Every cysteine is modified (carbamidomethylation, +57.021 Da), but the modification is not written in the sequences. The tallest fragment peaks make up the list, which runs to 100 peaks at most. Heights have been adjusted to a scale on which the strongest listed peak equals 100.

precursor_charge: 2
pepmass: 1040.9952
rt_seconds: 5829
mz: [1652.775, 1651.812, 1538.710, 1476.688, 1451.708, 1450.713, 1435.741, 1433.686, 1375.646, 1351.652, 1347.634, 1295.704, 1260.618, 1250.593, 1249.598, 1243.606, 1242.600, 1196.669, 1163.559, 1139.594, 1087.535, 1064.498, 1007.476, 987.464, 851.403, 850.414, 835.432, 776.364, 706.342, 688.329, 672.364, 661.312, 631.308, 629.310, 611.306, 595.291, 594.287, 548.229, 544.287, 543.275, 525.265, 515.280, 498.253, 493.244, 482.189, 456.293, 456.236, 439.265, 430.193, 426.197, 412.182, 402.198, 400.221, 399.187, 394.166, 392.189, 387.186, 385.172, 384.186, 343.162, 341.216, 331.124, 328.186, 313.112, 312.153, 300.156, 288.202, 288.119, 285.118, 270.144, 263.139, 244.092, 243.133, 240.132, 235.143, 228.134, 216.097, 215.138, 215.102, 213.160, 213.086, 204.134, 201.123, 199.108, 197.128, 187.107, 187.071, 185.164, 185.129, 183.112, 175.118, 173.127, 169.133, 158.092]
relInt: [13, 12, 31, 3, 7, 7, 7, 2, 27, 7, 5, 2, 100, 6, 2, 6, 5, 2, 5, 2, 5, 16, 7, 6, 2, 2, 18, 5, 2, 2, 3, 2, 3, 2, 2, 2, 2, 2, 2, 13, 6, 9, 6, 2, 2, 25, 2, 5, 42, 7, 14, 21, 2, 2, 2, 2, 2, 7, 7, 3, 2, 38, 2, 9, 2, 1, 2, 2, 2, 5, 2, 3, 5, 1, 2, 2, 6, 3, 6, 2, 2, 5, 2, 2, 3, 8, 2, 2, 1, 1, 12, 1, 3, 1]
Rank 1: SGADVIYDPVGGDYSEPALR (prob. 99%)
PTMs: none
Formula: C91H137N23O33
Peak assignments: 175.118 (y1), 288.202 (y2), 456.293 (y4), 672.364 (y6), 835.432 (y7), 1007.476 (y9), 1064.498 (y10), 1163.559 (y11), 1260.618 (y12), 1375.646 (y13), 688.329 (y13^2), 1538.710 (y14), 216.097 (b3), 331.124 (b4), 430.193 (b5), 543.275 (b6), 706.342 (b7), 158.092 (y1-NH3), 439.265 (y4-NH3), 1242.600 (y12-H2O), 313.112 (b4-H2O), 412.182 (b5-H2O), 525.265 (b6-H2O), 402.198 (a5), 515.280 (a6), 169.133 (internal PV-CO), 185.129 (internal AL), 185.164 (internal VI-CO), 187.071 (internal AD), 187.107 (internal DV-CO), 197.128 (internal PV), 213.086 (internal DP), 213.160 (internal VI), 215.102 (internal DV), 244.092 (internal GAD), 312.153 (internal DPV), 328.186 (internal DVI), 343.162 (internal GADV), 385.172 (internal SEPA), 426.197 (internal PVGGD), 1243.606 (y12-H2O iso1)
Likely interfering peptide: LEGETVVTYVHNAATTGMGK/2 at m/z 1039.51, with 204.134 (y2), 243.133 (b2), 300.156 (b3), 493.244 (y5), 594.287 (y6), 629.310 (b6), 987.464 (y10), 1249.598 (y12)

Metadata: The study covers Alteromonas macleodii and Ruegeria pomeroyi DSS-3. Sample conditions: strain: DSS-3; material: cells; medium: acetate. The enzyme used for digestion was trypsin. Spectrometer: Orbitrap Fusion.